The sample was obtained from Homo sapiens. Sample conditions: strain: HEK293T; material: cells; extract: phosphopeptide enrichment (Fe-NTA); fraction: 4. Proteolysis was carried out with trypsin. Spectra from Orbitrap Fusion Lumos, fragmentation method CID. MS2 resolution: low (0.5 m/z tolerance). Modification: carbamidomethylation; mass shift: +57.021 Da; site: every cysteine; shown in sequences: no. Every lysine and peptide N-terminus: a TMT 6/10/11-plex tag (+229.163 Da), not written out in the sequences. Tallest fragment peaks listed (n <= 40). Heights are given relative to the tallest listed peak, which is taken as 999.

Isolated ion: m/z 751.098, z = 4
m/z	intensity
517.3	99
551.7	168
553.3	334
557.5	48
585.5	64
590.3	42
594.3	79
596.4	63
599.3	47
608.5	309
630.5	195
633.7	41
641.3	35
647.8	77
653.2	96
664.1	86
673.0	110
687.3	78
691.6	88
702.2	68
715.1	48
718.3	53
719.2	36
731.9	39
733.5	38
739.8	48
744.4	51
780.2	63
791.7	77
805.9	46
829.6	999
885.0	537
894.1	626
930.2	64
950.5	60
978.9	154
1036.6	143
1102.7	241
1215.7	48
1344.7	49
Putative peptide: TSVLGGGEDGIEPVS[Phospho]PPEGMTEPGHSR, probability 0.98
Formula: C120[13C]4H199N33[15N]O48PS; Protein match: Nuclear receptor corepressor 2 (NCOR2, Q9Y618); Taxon: Homo sapiens; Observed mass: 3000.363 Da; Residues the ladder does not order: T1-V3, G7-E8, P13-S15, P17-E22, P23-R27
Peak annotations:
517.3	99	b3
551.7	168	b10²⁺
553.3	334	y5
557.5	48	none
585.5	64	none
590.3	42	none
594.3	79	none
596.4	63	none
599.3	47	y11²⁺
608.5	309	b11²⁺
630.5	195	b4
633.7	41	none
641.3	35	none
647.8	77	y12²⁺
653.2	96	y18³⁺
664.1	86	none
673.0	110	b12²⁺
687.3	78	b5
691.6	88	y19³⁺
702.2	68	none
715.1	48	none
718.3	53	none
719.2	36	none
731.9	39	none
733.5	38	none
739.8	48	none
744.4	51	b6
780.2	63	none
791.7	77	none
805.9	46	none
829.6	999	y15²⁺
885.0	537	y16-H2O²⁺
894.1	626	y16²⁺
930.2	64	none
950.5	60	y17²⁺
978.9	154	y18²⁺
1036.6	143	y19²⁺
1102.7	241	b10
1215.7	48	b11
1344.7	49	b12